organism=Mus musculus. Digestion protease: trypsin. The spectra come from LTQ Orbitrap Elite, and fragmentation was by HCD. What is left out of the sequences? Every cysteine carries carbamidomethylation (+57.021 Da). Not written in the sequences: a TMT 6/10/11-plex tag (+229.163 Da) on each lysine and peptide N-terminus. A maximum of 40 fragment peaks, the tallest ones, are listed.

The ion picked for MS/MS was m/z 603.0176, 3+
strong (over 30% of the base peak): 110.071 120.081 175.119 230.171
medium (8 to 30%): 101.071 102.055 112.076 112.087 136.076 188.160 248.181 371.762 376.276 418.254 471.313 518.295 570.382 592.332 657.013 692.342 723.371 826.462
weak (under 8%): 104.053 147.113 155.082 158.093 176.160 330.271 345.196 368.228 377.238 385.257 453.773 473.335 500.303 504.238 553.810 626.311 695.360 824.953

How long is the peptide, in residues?
It has 11 residues.

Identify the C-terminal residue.
R, that is, arginine.

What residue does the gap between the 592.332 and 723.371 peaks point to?
A residue mass of 131.040, that of methionine (M), matches the observed gap of 131.039.

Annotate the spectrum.
mz,ion
175.12,y1+
385.26,y3+
371.76,y4++
377.24,b1+
592.33,b3+
723.37,b4+
158.09,y1-NH3+
368.23,y3-NH3+
101.07,imm Q
104.05,imm M
112.09,imm R-NH3
120.08,imm F
230.17,intact tag

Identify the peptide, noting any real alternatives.
FSQMVQDKPLR 0.99

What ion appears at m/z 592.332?
The peak at m/z 592.332 is b3+: the first 3 residues (FSQ), charge 1+.

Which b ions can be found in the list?
b1, b3 and b4.

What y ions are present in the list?
y1, y3 and y4.

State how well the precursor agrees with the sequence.
A theoretical m/z of 603.0149 puts the error at +4.5 ppm.